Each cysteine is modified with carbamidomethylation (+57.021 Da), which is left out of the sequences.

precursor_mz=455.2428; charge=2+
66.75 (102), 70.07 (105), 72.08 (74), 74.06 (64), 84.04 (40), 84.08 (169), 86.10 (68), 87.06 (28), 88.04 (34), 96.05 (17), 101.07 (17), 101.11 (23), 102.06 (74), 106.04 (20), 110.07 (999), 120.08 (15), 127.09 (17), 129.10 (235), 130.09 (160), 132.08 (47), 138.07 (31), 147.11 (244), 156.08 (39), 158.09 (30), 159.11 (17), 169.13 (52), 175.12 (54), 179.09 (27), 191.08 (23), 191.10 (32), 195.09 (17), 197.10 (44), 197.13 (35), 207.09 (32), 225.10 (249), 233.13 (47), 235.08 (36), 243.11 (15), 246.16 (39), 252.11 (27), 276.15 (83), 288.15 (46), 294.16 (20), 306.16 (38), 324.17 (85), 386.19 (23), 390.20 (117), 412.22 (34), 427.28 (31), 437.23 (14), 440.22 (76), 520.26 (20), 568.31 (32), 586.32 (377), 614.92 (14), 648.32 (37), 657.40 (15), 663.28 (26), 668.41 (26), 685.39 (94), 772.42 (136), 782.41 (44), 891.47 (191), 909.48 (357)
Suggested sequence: HSVPVGGEK, confident
Theoretical neutral mass: 908.4716 Da
Precursor error: -0.6 ppm
Bonds covered: 5 of 8
Observed mass: 908.471 Da
Interpreted peaks:
147.11 → y1
390.20 → y4
586.32 → y6
685.39 → y7
772.42 → y8
225.10 → b2
324.17 → b3
129.10 → y1-H2O
130.09 → y1-NH3
568.31 → y6-H2O
207.09 → b2-H2O
306.16 → b3-H2O
197.10 → a2
909.48 → parent
169.13 → int VP-CO
197.13 → int VP
440.22 → int PVGGE
70.07 → Imm-P
72.08 → Imm-V
84.04 → Imm-E-H2O
84.08 → Imm-K-NH3
101.11 → Imm-K
102.06 → Imm-E
110.07 → Imm-H

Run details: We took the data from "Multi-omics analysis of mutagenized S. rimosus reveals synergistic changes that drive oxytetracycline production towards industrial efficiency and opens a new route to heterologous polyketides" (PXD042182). Taxon: Streptomyces rimosus subsp. rimosus. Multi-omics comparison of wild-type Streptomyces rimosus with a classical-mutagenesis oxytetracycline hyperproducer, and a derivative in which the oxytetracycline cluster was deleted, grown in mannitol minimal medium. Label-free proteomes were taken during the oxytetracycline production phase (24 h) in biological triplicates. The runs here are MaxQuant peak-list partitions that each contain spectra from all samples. Conditions of this sample: material: cells. Peptides were produced with trypsin as the protease. Data acquired on Q Exactive HF. Peaks come from MaxQuant's processed lists, in which most multiply charged fragments are given as 1+.